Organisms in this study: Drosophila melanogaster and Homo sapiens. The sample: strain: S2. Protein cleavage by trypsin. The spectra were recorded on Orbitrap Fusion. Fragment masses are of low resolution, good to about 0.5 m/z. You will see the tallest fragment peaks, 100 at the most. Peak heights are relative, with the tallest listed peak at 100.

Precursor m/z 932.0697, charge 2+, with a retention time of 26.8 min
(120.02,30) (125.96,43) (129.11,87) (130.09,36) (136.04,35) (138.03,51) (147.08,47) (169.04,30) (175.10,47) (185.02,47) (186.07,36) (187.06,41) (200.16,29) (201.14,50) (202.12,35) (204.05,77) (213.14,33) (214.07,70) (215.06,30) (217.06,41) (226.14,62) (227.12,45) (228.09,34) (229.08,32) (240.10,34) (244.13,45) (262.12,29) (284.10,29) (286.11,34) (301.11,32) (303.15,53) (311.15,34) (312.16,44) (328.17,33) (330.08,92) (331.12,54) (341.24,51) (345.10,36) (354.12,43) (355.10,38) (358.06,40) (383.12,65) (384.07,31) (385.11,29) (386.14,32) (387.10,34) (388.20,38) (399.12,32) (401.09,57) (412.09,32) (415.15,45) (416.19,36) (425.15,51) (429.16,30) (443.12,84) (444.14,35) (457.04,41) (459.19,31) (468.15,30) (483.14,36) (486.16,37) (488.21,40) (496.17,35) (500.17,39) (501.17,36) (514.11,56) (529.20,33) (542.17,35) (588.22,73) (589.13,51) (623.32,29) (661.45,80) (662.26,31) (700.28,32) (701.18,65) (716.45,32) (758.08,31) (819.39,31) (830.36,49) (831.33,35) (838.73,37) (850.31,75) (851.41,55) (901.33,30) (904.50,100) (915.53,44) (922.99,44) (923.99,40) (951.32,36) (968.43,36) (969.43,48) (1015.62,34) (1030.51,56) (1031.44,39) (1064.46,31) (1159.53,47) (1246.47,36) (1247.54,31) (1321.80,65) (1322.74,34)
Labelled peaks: 147.08 (y1), 388.20 (y4), 968.43 (y10), 1321.80 (y13), 661.45 (y13++), 217.06 (b2), 330.08 (b3), 443.12 (b4), 542.17 (b5), 200.16 (y2-H2O), 922.99 (prec-H2O++), 1322.74 (y13 M+1)
Possible sequences:
* ESLLVPQKPIISAVGLAK: 99%
Chemical formula: C86H151N21O24
Monoisotopic mass: 1862.1241 Da
Precursor mass error: +0.4 ppm
Explained intensity: 14%